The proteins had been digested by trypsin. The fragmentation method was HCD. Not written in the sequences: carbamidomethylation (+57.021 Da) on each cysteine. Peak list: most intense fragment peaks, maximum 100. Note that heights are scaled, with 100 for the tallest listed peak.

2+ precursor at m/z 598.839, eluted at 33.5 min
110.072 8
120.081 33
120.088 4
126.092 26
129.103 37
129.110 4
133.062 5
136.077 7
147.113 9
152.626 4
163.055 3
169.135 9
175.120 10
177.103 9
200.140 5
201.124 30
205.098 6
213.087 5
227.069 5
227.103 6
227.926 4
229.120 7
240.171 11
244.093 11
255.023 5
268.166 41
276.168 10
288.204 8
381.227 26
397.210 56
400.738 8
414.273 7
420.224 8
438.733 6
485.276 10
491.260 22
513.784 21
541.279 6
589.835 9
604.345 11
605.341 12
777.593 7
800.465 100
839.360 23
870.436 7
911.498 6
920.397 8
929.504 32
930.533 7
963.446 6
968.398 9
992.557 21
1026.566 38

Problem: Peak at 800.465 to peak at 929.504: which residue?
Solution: That is a gap of 129.039, so it matches glutamate (E) (residue mass 129.043).

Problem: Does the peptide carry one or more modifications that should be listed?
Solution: Yes. Modification entry: acetylation on the N-terminus.

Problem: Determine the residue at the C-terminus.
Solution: Arginine, written R.

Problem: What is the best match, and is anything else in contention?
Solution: (+42.01)-KPEPVLATGSR
Reliability: fairly high

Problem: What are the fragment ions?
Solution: 800.465 y8, 397.210 b3, 268.166 b2, 1026.566 y10, 929.504 y9, 491.260 y5, 513.784 y10^2, 604.345 y6, 240.171 a2, 175.120 y1, 589.835 prec-H2O^2, 420.224 y4, 400.738 y8^2, 911.498 y9-H2O, 227.103 int PE

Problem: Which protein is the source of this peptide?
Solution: Bone morphogenetic protein 1 (BMP1, P13497), residues 826 to 836.

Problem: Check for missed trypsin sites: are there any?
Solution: There are none.

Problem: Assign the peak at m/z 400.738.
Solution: m/z 400.738 is y8^2: the last 8 residues (PVLATGSR), charge 2+.

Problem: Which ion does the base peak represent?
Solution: You are looking at y8 at m/z 800.465, which corresponds to the last 8 residues (PVLATGSR), charge 1+.